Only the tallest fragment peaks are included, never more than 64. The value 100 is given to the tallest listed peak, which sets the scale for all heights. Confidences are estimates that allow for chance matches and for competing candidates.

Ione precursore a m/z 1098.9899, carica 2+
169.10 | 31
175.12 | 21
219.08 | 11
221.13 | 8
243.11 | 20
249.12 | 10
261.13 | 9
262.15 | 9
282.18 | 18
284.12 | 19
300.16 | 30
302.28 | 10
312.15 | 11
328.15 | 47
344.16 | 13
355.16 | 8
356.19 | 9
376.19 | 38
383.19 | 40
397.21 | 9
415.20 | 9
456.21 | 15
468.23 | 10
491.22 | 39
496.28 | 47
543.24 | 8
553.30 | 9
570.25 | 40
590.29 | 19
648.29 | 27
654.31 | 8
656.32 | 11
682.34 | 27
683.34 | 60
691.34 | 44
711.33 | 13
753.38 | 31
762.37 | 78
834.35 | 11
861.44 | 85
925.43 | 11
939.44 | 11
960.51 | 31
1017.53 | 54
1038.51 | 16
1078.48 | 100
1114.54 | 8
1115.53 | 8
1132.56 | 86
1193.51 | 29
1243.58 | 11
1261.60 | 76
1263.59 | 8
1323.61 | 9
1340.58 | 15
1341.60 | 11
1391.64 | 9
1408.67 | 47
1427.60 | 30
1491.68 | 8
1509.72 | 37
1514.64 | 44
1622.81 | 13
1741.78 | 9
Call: (+42.01)-GDIQNLSSFDPFADSQEER
P(correct): 0.99
Lower-ranked matches: none
Modified residues: acetylation on the N-terminus
Error: +2.1 ppm
Backbone bonds with an ion: 11 of 18
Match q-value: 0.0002
Observed mass: 2195.965 Da
Ions assigned: y1 175.12, a3 300.16, b3 328.15, IQN internal 356.19, b4 456.21, b5 570.25, y5 648.29, b6 683.34, y7 834.35, y9 1078.48, y10 1193.51, y11 1340.58, y12 1427.60, y13 1514.64, y15 1741.78

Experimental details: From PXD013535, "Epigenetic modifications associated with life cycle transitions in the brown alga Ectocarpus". Sample organism: Ectocarpus siliculosus. Experimental condition: strain: Ec32; material: histones from isolated nuclei; extract: acid-extracted histones, SDS-PAGE gel band, protease digest. For digestion, trypsin was used. Precursors were fragmented using HCD; instrument: Q Exactive HF-X.